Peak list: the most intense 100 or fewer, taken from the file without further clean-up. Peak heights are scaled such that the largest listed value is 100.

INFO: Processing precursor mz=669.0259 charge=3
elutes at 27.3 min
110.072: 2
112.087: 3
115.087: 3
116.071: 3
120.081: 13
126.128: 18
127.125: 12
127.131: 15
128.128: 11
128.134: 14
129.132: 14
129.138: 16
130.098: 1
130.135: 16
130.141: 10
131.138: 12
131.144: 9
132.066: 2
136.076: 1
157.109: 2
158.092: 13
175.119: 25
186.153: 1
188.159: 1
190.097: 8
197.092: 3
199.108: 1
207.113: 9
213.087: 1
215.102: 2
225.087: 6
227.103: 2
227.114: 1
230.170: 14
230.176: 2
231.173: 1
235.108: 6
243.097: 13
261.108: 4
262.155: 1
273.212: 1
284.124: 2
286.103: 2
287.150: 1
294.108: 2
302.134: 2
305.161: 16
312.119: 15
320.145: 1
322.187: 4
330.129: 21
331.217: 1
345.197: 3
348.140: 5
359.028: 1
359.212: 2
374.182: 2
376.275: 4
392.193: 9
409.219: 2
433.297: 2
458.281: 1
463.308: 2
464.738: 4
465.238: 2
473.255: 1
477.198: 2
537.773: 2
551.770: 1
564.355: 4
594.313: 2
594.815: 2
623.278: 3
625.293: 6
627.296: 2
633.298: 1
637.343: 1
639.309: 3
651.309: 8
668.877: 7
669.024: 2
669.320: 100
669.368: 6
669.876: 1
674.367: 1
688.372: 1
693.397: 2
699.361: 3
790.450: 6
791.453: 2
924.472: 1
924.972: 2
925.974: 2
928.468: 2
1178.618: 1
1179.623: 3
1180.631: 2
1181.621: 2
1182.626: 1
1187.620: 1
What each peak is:
* 376.275 = y1 +K[TMT6plex]
* 463.308 = y2 +S
* 564.355 = y3 +T
* 693.397 = y4 +E
* 790.450 = y5 +P
* 359.212 = b1 +[TMT6plex]-E
* 473.255 = b2 +N
* 928.468 = b6
* 464.738 = b6++
* 551.770 = b8++ +SS
* 699.361 = b4-NH3
* 331.217 = a1
* 669.024 = precursor+++
* 112.087 = imm(R-NH3)
* 230.170 = intact tag
* 126.128 = tag reporter
* 127.125 = tag reporter
* 127.131 = tag reporter
* 128.128 = tag reporter
* 128.134 = tag reporter
* 129.132 = tag reporter
* 129.138 = tag reporter
* 130.135 = tag reporter
* 130.141 = tag reporter
* 131.138 = tag reporter
* 131.144 = tag reporter
* 231.173 = intact tag isotope
* 465.238 = b6++ isotope
* 791.453 = y5 isotope
Best hit: [TMT6plex]-ENSRPDSSLPETSK[TMT6plex]
Assignment confidence: fairly confident, 90%
Modified residues: a TMT 6/10/11-plex tag on the N-terminus and a TMT 6/10/11-plex tag on K14
Chemical formula: C78[13C]8H143N21[15N]2O31
Calculated mass: 2004.0529 Da
Matched intensity: 35%
From protein: DNA repair protein XRCC4 (XRCC4, Q13426)
Position in protein: 297-310
Order taken from the database: S3-D6

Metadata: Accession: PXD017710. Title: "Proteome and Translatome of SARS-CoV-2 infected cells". The specimen is from Homo sapiens. The sample: run type: fraction series; material: cells; fraction: 2. Peptides were produced with trypsin as the protease. Instrument: Q Exactive HF, HCD.